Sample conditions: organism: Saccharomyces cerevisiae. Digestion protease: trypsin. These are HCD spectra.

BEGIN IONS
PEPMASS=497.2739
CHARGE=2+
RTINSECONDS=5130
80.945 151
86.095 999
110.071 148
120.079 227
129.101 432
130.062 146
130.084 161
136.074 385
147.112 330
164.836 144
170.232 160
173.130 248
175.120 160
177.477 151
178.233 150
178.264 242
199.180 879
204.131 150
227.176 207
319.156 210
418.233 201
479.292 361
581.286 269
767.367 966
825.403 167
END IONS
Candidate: IIWYVDGK (confidence 99%)
PTMs: none
Monoisotopic mass: 992.5331 Da
Error: +0.1 ppm
Explained intensity: 68%
Bonds covered: 6 of 7
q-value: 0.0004
Precursor neutral mass: 992.533 Da
Stretches of unproven order: none
Peak assignments: L/I immonium = 86.095, y1-H2O = 129.101, y1-NH3 = 130.084, Y immonium = 136.074, y1 = 147.112, a2 = 199.180, y2 = 204.131, b2 = 227.176, y3 = 319.156, y4 = 418.233, y5 = 581.286, y6 = 767.367